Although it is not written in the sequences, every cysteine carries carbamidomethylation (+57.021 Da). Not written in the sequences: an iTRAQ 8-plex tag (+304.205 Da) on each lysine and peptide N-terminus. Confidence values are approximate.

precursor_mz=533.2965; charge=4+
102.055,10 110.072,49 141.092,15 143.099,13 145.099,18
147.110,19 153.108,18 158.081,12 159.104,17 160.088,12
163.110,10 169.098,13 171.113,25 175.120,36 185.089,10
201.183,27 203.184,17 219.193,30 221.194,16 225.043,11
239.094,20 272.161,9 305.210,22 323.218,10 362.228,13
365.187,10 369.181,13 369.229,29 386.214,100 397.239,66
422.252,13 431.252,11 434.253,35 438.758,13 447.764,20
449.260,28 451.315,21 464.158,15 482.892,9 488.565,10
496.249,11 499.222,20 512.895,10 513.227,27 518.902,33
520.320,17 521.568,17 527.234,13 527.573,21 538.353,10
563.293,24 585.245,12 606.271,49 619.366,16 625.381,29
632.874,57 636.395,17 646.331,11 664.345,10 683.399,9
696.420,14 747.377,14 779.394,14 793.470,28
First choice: EETTTPQTHKPPR [firm]
Chemical formula: C78[13C]14H152N26[15N]2O29
Calculated monoisotopic mass: 2129.1690 Da
Share of listed intensity explained: 24%
Backbone bonds with an ion: 8 of 12
Peptide ends: one end was not made by the enzyme
Interpreted peaks:
102.055,10(immonium E) 110.072,49(immonium H) 141.092,15(unknown) 143.099,13(unknown) 145.099,18(unknown)
147.110,19(unknown) 153.108,18(unknown) 158.081,12(unknown) 159.104,17(unknown) 160.088,12(unknown)
163.110,10(unknown) 169.098,13(unknown) 171.113,25(unknown) 175.120,36(y1) 185.089,10(unknown)
201.183,27(unknown) 203.184,17(unknown) 219.193,30(unknown) 221.194,16(unknown) 225.043,11(unknown)
239.094,20(unknown) 272.161,9(unknown) 305.210,22(unknown) 323.218,10(unknown) 362.228,13(unknown)
365.187,10(unknown) 369.181,13(unknown) 369.229,29(y3) 386.214,100(unknown) 397.239,66(unknown)
422.252,13(y8^3) 431.252,11(unknown) 434.253,35(b1) 438.758,13(unknown) 447.764,20(unknown)
449.260,28(unknown) 451.315,21(unknown) 464.158,15(unknown) 482.892,9(unknown) 488.565,10(unknown)
496.249,11(unknown) 499.222,20(unknown) 512.895,10(unknown) 513.227,27(unknown) 518.902,33(unknown)
520.320,17(y6^2) 521.568,17(unknown) 527.234,13(unknown) 527.573,21(unknown) 538.353,10(unknown)
563.293,24(b2) 585.245,12(unknown) 606.271,49(unknown) 619.366,16(unknown) 625.381,29(unknown)
632.874,57(y8^2) 636.395,17(unknown) 646.331,11(b3-H2O) 664.345,10(b3) 683.399,9(y9^2)
696.420,14(unknown) 747.377,14(b4-H2O) 779.394,14(unknown) 793.470,28(unknown)

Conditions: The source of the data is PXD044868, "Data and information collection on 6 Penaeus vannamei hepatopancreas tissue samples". The sample comes from Penaeus vannamei. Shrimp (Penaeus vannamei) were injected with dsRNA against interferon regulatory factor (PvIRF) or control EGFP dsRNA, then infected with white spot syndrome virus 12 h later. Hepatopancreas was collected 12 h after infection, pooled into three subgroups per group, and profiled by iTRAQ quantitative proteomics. Sample conditions: material: hepatopancreas; treatment: white spot syndrome virus infection; time: 12 h post infection. Enzyme used for proteolysis: trypsin. Instrument | Q Exactive HF.